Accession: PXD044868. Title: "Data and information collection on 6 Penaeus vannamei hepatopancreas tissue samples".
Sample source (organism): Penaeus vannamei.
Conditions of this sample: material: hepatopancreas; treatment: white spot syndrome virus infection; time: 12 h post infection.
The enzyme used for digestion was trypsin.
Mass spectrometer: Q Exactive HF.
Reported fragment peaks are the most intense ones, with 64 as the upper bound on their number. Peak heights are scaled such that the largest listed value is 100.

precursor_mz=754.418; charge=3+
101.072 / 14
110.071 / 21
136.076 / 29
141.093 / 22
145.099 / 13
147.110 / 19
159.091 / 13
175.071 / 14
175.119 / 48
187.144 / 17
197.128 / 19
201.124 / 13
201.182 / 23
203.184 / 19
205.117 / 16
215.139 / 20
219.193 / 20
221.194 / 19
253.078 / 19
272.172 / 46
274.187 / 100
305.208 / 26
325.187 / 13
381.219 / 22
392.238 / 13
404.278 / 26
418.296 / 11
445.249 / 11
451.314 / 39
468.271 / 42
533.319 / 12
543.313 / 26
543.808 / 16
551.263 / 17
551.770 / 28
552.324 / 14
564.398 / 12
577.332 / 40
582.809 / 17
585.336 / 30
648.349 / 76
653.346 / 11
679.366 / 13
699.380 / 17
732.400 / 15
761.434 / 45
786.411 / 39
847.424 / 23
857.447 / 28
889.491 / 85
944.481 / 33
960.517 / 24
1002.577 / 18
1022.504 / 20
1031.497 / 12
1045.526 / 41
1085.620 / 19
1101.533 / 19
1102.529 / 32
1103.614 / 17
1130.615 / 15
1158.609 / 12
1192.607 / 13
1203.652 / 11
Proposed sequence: [+304.2054]-VEDIQITLTSASNPVDVR (0.99)
Modified residues: an iTRAQ 8-plex tag on the N-terminus | Chemical formula: C90[13C]7H165N26[15N]O34 | Bond coverage: 15 of 17 | Organism: Penaeus vannamei
Peak identities:
101.072 Q immonium
175.119 y1
187.144 int IT-CO
197.128 int PV
215.139 int IT
274.187 y2
404.278 b1
533.319 b2
585.336 y5
648.349 b3
699.380 y6
761.434 b4
786.411 y7
857.447 y8
889.491 b5
944.481 y9
1002.577 b6
1045.526 y10
1085.620 b7-H2O
1103.614 b7
1158.609 y11